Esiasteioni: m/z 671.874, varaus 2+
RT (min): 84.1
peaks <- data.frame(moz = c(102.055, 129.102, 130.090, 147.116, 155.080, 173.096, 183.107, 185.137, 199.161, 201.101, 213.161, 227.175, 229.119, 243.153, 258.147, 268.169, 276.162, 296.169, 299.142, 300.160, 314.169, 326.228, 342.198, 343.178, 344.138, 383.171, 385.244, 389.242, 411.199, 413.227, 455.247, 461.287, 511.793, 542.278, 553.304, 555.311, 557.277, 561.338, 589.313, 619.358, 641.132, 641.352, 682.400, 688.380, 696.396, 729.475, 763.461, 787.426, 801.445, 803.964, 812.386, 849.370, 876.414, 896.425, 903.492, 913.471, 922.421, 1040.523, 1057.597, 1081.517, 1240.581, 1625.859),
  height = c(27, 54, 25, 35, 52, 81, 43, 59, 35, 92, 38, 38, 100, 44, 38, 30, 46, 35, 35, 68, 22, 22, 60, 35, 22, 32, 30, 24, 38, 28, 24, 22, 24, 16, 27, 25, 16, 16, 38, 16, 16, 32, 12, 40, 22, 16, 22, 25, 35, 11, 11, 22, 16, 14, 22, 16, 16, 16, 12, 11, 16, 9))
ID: EALDLIVEAIEK
Assignment confidence: 0.90
Molecular formula: C60H103N13O21
Share of listed intensity explained: 12%
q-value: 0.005
Protein match: Enolase (eno, Q8NRS1)
Residues: 216-227
Stretches of unproven order: E1-L3, D4-L5, E8-K12
Peak labels: 129.102 is y1-H2O | 688.380 is y6 | 258.147 is y2-H2O | 589.313 is y5 | 102.055 is a1 | 314.169 is b3 | 542.278 is b5

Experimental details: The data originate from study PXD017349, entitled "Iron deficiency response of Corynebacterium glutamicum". organism=Corynebacterium glutamicum ATCC 13032. Conditions of this sample: strain: ATCC 13032; genotype: wild type; material: cells; medium: glucose minimal medium; time: late exponential phase; treatment: regular iron; dose: 36 µM iron. The digestion used trypsin. Run on TripleTOF 6600.